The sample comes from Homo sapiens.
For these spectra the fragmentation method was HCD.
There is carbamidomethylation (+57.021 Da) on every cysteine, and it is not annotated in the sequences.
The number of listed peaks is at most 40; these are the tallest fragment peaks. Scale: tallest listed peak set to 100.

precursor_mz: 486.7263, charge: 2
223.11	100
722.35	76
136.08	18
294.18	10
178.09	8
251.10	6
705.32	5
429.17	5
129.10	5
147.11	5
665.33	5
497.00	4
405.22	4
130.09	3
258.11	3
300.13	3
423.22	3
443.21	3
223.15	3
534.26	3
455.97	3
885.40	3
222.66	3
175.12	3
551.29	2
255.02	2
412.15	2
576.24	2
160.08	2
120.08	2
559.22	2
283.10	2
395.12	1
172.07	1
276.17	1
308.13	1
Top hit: SYGNQEFK
Conf.: 99%
PTMs: none
Elemental formula: C43H61N11O15
Calculated monoisotopic mass: 971.4349 Da
Error: +3.3 ppm
Intensity explained: 88%
Bond coverage: 7 of 7
Measured neutral mass: 971.438 Da
Explained peaks:
223.11	100 "a2"
722.35	76 "y6"
136.08	18 "imm. Y"
294.18	10 "y2"
178.09	8 "unassigned"
251.10	6 "b2"
705.32	5 "y6-17"
429.17	5 "int GNQE"
129.10	5 "y1-18"
147.11	5 "y1"
665.33	5 "y5"
497.00	4 "unassigned"
405.22	4 "y3-18"
130.09	3 "y1-17"
258.11	3 "int QE"
300.13	3 "int GNQ"
423.22	3 "y3"
443.21	3 "y7^2"
223.15	3 "unassigned"
534.26	3 "y4-17"
455.97	3 "unassigned"
885.40	3 "y7"
222.66	3 "unassigned"
175.12	3 "unassigned"
551.29	2 "y4"
255.02	2 "unassigned"
412.15	2 "unassigned"
576.24	2 "unassigned"
160.08	2 "unassigned"
120.08	2 "imm. F"
559.22	2 "unassigned"
283.10	2 "unassigned"
395.12	1 "unassigned"
172.07	1 "int GN"
276.17	1 "y2-18"
308.13	1 "b3"